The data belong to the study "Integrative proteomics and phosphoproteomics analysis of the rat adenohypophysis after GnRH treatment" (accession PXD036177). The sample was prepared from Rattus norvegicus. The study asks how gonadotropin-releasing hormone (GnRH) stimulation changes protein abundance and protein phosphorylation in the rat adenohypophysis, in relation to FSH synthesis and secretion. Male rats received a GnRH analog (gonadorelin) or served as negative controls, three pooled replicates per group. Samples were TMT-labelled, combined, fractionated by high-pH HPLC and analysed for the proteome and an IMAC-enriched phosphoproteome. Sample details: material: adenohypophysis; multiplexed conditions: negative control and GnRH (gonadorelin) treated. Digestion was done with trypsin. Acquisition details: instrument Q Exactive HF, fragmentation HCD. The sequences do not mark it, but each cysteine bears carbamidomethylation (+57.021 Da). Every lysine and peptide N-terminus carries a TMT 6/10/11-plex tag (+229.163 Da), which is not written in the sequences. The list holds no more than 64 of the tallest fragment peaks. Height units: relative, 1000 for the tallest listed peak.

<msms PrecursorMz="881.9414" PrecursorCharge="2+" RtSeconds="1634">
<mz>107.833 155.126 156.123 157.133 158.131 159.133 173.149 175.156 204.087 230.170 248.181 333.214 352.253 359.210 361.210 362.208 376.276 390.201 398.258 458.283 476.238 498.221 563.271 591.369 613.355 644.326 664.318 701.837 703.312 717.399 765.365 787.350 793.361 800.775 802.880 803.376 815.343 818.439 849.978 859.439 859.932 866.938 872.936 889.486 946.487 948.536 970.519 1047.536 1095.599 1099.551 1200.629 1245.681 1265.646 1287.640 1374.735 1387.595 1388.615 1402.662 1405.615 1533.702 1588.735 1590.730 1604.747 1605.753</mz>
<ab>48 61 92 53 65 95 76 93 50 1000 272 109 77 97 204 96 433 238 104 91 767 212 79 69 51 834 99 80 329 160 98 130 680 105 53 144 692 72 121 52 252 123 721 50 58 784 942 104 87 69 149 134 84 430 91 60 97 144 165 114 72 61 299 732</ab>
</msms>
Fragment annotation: 376.276 = y1 +K, 591.369 = y3 +SQ, 948.536 = y6 +PPY, 1099.551 = y7 +E[Cation:Na], 1287.640 = y9 +ST, 644.326 = y9^2+, 1402.662 = y10 +D, 701.837 = y10^2+, 361.210 = b1 +M, 476.238 = b2 +D, 563.271 = b3 +S, 664.318 = b4 +T, 815.343 = b5 +E[Cation:Na], 1387.595 = b10, 333.214 = a1, 787.350 = a5, 872.936 = parent-H2O^2+, 230.170 = intact tag
Sequence: MDSTEPPYSQK plus a sodium ion in place of a proton (+21.982 Da), site not determined (90%)
Precursor neutral mass: 1761.868 Da